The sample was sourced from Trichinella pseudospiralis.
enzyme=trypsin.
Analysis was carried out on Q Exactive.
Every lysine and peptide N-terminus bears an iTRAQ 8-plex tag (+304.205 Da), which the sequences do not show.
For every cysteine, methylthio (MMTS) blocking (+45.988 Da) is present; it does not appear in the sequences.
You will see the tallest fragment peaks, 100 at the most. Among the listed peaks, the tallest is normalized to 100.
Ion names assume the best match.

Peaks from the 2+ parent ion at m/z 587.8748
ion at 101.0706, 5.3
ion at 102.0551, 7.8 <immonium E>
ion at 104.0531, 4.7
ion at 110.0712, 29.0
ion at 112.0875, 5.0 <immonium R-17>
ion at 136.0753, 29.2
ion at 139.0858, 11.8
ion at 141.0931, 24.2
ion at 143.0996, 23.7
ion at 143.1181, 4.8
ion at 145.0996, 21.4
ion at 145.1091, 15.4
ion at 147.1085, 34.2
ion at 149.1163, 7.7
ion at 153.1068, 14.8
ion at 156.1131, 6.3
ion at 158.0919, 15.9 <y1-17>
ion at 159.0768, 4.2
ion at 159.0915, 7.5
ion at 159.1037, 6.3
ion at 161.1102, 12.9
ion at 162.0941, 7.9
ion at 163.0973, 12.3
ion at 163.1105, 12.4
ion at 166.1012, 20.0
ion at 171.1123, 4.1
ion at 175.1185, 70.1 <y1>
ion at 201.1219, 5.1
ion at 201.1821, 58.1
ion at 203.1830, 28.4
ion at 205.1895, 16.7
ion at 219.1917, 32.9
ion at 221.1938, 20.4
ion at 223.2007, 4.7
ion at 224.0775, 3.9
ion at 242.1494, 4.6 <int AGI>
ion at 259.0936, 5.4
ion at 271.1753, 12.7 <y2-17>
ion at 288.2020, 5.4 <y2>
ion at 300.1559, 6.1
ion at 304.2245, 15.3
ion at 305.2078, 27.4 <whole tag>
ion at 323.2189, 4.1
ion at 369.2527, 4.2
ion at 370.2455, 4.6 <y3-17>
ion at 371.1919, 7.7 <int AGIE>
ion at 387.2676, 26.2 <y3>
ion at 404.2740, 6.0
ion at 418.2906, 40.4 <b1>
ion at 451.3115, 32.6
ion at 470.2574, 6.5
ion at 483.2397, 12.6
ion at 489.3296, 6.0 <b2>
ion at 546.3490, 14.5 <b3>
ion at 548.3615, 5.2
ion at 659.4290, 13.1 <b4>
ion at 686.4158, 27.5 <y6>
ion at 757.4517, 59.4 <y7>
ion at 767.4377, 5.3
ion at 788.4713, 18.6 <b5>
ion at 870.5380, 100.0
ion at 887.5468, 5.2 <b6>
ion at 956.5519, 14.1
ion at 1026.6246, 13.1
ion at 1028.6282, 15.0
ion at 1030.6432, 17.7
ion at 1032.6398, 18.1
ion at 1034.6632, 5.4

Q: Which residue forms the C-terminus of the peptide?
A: Residue: arginine (R).

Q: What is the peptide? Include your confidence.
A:
  LAGIEVLR, probability 0.99